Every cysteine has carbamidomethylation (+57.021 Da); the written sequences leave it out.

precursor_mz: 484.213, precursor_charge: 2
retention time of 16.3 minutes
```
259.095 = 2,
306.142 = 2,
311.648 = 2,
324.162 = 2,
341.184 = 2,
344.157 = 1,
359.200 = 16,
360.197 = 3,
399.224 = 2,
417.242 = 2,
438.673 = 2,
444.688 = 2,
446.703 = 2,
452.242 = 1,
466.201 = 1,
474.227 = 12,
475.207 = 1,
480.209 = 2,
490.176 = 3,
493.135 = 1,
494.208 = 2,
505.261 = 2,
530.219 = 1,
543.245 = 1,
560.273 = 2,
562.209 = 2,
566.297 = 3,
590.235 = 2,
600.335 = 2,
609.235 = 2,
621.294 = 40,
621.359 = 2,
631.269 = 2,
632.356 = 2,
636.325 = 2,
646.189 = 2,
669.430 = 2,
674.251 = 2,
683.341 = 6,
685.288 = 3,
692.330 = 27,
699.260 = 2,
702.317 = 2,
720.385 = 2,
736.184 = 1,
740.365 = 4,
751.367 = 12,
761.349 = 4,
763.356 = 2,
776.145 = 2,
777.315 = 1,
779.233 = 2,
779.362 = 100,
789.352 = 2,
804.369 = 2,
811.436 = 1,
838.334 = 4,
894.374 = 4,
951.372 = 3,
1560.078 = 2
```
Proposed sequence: GMSAFDPSR - very high, 99%
Modifications: none; Calculated monoisotopic mass: 966.4229 Da; Matched intensity: 65%; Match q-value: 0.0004; From protein: Uncharacterized protein (PDIGIT_LOCUS5425, A0A9W4UCU8); Protein positions: 65-73
Fragment matches: internal SAF (306.14); y3 (359.20); y8-H2O 2+ (446.70); y4 (474.23); p-H2O 2+ (475.21); b5 (494.21); b6 (609.24); y5 (621.29); y6 (692.33); y7-H2O (761.35); y7 (779.36)

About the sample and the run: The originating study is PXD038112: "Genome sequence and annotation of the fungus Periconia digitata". The sample material stems from Periconia digitata. The sample: strain: Y3 (CNCM I-4278); material: mycelium. The protein sample was treated with trypsin for digestion. Measured on timsTOF Pro.